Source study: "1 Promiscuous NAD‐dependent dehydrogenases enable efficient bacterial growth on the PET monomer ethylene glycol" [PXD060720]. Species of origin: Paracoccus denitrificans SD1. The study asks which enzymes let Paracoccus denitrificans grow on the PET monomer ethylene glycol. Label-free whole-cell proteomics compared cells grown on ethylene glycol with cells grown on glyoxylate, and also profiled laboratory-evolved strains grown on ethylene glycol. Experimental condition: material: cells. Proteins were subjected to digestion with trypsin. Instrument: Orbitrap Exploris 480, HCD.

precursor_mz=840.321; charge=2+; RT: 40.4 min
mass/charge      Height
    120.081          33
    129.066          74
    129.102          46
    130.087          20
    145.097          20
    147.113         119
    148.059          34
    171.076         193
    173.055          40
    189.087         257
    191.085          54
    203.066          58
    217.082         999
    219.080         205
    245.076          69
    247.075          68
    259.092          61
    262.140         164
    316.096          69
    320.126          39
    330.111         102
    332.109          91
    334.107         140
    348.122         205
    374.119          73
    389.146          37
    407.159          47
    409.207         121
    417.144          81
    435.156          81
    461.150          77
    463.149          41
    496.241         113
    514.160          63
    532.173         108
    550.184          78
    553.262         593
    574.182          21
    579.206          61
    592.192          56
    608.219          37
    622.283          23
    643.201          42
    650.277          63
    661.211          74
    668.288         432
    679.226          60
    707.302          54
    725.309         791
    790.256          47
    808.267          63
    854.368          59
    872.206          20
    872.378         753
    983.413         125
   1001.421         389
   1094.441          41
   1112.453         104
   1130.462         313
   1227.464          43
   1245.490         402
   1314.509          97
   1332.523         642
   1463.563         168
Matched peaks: 147.113: y1 | 262.140: y2 | 409.207: y3 | 496.241: y4 | 553.262: y5 | 668.288: y6 | 725.309: y7 | 872.378: y8 | 1001.421: y9 | 1130.462: y10 | 1245.490: y11 | 1332.523: y12 | 1463.563: y13 | 217.082: b2 | 348.122: b3 | 435.156: b4 | 550.184: b5 | 679.226: b6 | 808.267: b7 | 129.102: y1-H2O | 130.087: y1-NH3 | 650.277: y6-H2O | 707.302: y7-H2O | 854.368: y8-H2O | 983.413: y9-H2O | 1112.453: y10-H2O | 1314.509: y12-H2O | 330.111: b3-H2O | 417.144: b4-H2O | 532.173: b5-H2O | 661.211: b6-H2O | 790.256: b7-H2O | 189.087: a2 | 320.126: a3 | 407.159: a4 | 173.055: int(GN[+0.9840]) | 191.085: int(MS-CO) | 203.066: int(SD) | 219.080: int(MS) | 245.076: int(DE) | 247.075: int(DM) | 259.092: int(EE) | 316.096: int(DMS-H2O) | 332.109: int(SDE) | 334.107: int(DMS) | 374.119: int(DEE) | 461.150: int(SDEE) | 463.149: int(MSDE) | 120.081: imm(F)
Likeliest peptide: TDMSDEEFGN[+0.9840]GSFDK (confidence 0.99)
Modified residues: deamidation on N10 | Elemental formula: C69H98N16O31S | Calculated monoisotopic mass: 1678.6305 Da | Explained intensity: 92% | Backbone bonds with an ion: 13 of 14 | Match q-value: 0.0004 | Protein: YjbH domain-containing protein (Pden_4134, A1B9K4) | Location: 655-669 | Species: Paracoccus denitrificans | Precursor neutral mass: 1678.627 Da